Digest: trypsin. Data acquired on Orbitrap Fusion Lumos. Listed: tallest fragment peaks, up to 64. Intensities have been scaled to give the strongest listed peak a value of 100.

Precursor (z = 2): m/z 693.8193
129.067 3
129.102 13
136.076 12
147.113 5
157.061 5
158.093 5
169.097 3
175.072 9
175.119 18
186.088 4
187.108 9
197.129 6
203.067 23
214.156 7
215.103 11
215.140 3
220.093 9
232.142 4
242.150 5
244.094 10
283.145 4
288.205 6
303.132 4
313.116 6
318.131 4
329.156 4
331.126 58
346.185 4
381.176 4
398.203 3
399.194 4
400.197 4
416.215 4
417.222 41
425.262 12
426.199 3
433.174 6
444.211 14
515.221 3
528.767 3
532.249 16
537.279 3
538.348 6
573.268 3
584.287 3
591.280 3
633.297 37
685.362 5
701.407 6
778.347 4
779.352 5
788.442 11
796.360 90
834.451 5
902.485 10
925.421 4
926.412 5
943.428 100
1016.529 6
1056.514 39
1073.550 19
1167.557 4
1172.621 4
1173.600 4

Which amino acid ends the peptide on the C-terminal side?
Arginine, written R.

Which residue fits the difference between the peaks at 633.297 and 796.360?
The residue matching the gap of 163.063 is tyrosine (Y), residue mass 163.063.

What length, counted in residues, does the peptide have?
The peptide is 12 residues long.

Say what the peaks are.
y8+ (943.428); y7+ (796.360); b3+ (331.126); y4+ (417.222); y9+ (1056.514); y6+ (633.297); y1+ (175.119); y5+ (532.249); b4+ (444.211); Y immonium (136.076); int. NE (244.094); b3-H2O+ (313.116); y1-NH3+ (158.093); y3+ (346.185); y7-H2O+ (778.347); a3+ (303.132); y2+ (232.142); int. AN (186.088); y4-NH3+ (400.197); y8-H2O+ (925.421); a4+ (416.215); y3-NH3+ (329.156); y10-H2O+ (1167.557); b4-H2O+ (426.199); b5+ (591.280); b5-H2O+ (573.268); y5-NH3+ (515.221)

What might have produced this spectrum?
SNELFYTDANGR
P(correct): 99%
Alternative assignments: nothing close

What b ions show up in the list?
b3, b4 and b5.